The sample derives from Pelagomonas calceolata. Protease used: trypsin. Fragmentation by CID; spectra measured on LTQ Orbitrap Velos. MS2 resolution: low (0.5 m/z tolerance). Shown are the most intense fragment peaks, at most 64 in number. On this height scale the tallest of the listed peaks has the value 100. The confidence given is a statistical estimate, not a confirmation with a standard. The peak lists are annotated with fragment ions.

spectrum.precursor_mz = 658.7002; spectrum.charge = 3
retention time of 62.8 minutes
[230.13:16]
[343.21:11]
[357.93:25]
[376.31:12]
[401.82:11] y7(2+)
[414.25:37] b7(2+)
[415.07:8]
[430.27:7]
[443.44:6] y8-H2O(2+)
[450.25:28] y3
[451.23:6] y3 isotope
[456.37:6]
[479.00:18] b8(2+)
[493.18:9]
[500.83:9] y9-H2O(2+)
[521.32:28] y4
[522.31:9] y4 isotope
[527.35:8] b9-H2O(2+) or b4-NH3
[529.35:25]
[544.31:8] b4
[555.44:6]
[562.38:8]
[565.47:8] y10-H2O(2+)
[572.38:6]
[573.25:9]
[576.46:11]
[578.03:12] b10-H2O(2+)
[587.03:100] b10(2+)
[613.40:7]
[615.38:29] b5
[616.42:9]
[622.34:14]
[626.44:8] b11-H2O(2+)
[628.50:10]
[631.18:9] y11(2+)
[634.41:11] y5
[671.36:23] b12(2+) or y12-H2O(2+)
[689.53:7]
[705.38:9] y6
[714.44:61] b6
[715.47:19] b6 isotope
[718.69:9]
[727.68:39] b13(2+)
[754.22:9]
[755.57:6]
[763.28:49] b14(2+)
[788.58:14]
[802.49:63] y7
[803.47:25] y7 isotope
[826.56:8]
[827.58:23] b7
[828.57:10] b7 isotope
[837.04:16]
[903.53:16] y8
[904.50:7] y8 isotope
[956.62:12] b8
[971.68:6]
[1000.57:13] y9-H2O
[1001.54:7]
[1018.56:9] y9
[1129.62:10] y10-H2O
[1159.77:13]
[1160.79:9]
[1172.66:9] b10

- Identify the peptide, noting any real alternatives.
  1) [+229.1629]-ATAAAVLEDTPALAFQR | near certain

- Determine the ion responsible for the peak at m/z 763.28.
  m/z 763.28 is b14(2+): the first 14 residues (ATAAAVLEDTPALA), charge 2+.

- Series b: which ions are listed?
  b4, b5, b6, b7, b8, b10, b13 and b14.

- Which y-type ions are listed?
  y3, y4, y5, y6, y7, y8, y9 and y11.